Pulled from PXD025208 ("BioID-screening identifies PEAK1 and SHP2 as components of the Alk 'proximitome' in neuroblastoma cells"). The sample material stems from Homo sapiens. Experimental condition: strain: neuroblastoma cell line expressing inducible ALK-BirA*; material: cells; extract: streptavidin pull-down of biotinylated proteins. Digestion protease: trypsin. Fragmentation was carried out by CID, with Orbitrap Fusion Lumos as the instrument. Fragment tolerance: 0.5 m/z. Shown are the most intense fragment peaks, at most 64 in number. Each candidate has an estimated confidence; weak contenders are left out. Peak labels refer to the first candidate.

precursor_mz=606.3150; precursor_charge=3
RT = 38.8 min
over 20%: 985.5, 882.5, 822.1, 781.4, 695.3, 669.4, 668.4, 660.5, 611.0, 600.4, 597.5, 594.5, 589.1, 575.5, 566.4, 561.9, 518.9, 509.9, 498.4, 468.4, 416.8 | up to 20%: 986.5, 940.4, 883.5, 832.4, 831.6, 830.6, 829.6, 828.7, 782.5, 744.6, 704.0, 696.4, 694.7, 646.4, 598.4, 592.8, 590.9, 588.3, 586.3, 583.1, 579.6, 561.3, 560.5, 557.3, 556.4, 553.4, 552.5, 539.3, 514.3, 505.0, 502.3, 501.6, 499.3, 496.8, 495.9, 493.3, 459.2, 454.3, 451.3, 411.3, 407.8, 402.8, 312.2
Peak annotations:
* 312.2 = y2 +HR
* 411.3 = y3 +V
* 498.4 = y4 +S
* 597.5 = y5 +V
* 668.4 = y6 +A
* 781.4 = y7 +L
* 882.5 = y8 +T
* 985.5 = y9 +C
* 493.3 = y9++
* 561.9 = y10++ +H
* 566.4 = b3 +[TMTpro]-SSS
* 695.3 = b4 +E
* 416.8 = b5++ +H
* 468.4 = b6++ +C
* 518.9 = b7++ +T
* 575.5 = b8++ +L
* 611.0 = b9++ +A
* 660.5 = b10++ +V
* 704.0 = b11++ +S
* 822.1 = b13++ +VH
* 509.9 = b7-H2O++
* 744.6 = b12-H2O++
* 451.3 = a2
* 600.4 = prec-H2O+++
* 499.3 = y4 13C
* 598.4 = y5 13C
* 669.4 = y6 13C
* 696.4 = b4 13C
* 782.5 = y7 13C
* 883.5 = y8 13C
* 986.5 = y9 13C
Top hit: [TMTpro]-SSSEHCTLAVSVHR
Estimated probability: 99%
Modified residues: a TMTpro tag on the N-terminus
Matched intensity: 79%
Bonds covered: 11 of 13
From protein: ALK tyrosine kinase receptor (ALK, Q9UM73)
Location: 340-353
Protein's organism: Homo sapiens
Measured neutral mass: 1815.923 Da
Residues the ladder does not order: S1-S3